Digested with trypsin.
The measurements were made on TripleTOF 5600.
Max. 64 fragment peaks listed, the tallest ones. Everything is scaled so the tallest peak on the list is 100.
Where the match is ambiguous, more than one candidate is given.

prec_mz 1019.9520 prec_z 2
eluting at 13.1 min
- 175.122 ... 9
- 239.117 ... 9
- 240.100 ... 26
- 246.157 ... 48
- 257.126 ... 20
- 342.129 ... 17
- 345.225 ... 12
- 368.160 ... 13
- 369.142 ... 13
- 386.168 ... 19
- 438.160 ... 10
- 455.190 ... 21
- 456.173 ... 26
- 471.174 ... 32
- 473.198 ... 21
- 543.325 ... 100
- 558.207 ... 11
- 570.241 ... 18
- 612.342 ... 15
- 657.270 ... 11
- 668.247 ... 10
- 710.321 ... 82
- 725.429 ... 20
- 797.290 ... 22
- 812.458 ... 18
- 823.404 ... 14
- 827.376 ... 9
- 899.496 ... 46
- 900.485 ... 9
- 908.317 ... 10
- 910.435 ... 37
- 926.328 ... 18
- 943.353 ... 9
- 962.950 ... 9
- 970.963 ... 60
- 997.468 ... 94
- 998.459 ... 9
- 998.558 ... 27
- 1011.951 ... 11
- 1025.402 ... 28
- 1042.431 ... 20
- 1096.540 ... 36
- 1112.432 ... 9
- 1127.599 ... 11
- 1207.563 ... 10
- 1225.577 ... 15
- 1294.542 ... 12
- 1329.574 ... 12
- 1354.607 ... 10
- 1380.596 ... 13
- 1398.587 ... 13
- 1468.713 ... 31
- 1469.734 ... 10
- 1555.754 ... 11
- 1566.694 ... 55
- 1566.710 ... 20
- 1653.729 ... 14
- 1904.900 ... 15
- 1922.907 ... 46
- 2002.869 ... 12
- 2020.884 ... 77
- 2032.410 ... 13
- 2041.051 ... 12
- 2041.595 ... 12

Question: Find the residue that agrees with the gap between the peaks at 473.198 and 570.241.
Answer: The difference is 97.043, which corresponds to proline (P), residue mass 97.053.

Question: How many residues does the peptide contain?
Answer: The peptide is 18 residues long.

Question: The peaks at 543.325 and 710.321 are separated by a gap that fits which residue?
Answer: Observed difference: 166.996. Matching residue: serine (S) with phosphorylation. Residue mass: 166.998.

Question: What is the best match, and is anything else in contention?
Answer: QQESPDEEVSSLS[+79.9663]PTVAR 98%

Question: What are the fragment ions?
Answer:
175.122	y1
239.117	b2-H2O
240.100	b2-NH3
246.157	y2
257.126	b2
342.129	int. PDE
345.225	y3
368.160	b3-H2O
369.142	b3-NH3
386.168	b3
455.190	b4-H2O
456.173	b4-NH3
471.174	int. PDEE
473.198	b4
543.325	y5
570.241	b5
612.342	y6-H3PO4
657.270	int. PDEEVS
668.247	b6-NH3
710.321	y6
725.429	y7-H3PO4
797.290	b7-NH3
812.458	y8-H3PO4
823.404	y7
827.376	y15++
899.496	y9-H3PO4
910.435	y8
926.328	b8-NH3
943.353	b8
970.963	prec-H3PO4++
997.468	y9
998.558	y10-H3PO4
1025.402	b9-NH3
1042.431	b9
1096.540	y10
1112.432	b10-NH3
1127.599	y11-H3PO4
1207.563	y11-H2O
1225.577	y11
1329.574	b12
1354.607	y12
1398.587	b13-H3PO4
1468.713	y14-H3PO4
1555.754	y15-H3PO4
1566.710	y14
1653.729	y15